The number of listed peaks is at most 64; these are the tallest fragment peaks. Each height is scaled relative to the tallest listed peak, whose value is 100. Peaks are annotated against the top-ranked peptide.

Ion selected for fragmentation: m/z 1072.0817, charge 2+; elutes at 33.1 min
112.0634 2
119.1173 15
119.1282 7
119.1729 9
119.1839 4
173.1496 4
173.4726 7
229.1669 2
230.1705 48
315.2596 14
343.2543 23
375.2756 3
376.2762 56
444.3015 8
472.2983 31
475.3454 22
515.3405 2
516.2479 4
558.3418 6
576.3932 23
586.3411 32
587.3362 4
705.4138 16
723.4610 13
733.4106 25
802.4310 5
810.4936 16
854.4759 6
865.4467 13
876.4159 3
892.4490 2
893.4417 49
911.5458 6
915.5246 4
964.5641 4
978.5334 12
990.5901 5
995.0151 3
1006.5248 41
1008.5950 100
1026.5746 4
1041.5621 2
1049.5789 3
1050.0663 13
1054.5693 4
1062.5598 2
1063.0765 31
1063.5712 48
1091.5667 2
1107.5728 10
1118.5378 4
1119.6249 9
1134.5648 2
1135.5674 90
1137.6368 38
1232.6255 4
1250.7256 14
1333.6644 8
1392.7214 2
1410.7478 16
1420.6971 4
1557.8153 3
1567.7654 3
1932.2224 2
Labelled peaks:
376.2762 → y1 +K(tmt)
475.3454 → y2 +V
576.3932 → y3 +T
723.4610 → y4 +F
810.4936 → y5 +S
911.5458 → y6 +T
1008.5950 → y7 +P
1137.6368 → y8 +E
1250.7256 → y9 +I
1410.7478 → y10 +C(cam)
1557.8153 → y11 +F
343.2543 → b1 +(tmt)-L
472.2983 → b2 +E
586.3411 → b3 +N
733.4106 → b4 +F
893.4417 → b5 +C(cam)
1006.5248 → b6 +I
1135.5674 → b7 +E
1232.6255 → b8 +P
1333.6644 → b9 +T
1420.6971 → b10 +S
1567.7654 → b11 +F
990.5901 → y7-H2O
1119.6249 → y8-H2O
892.4490 → y13-NH3^2
876.4159 → b5-NH3
1118.5378 → b7-NH3
315.2596 → a1
444.3015 → a2
558.3418 → a3
705.4138 → a4
865.4467 → a5
978.5334 → a6
1107.5728 → a7
1063.0765 → parent-H2O^2
1063.5712 → parent-NH3^2
230.1705 → whole tag
Plausible peptides:
- (tmt)-LENFC(cam)IEPTSFTVK(tmt) (prob. 99%)
Modifications: a TMT 6/10/11-plex tag on the N-terminus, carbamidomethylation on C5 and a TMT 6/10/11-plex tag on K14
Formula: C92[13C]8H157N19[15N]2O28S
Monoisotopic mass: 2142.1437 Da
Error: +2.4 ppm
Share of listed intensity explained: 87%
Bonds covered: 13 of 13
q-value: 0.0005
Precursor neutral mass: 2142.149 Da
Residues the ladder does not order: none

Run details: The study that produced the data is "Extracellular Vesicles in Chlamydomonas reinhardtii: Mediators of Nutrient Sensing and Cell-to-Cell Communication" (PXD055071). Sample from Chlamydomonas reinhardtii. Sample conditions: material: extracellular vesicles from culture medium. The peptides come from proteins digested with trypsin. MS/MS on Orbitrap Fusion, fragmentation by HCD.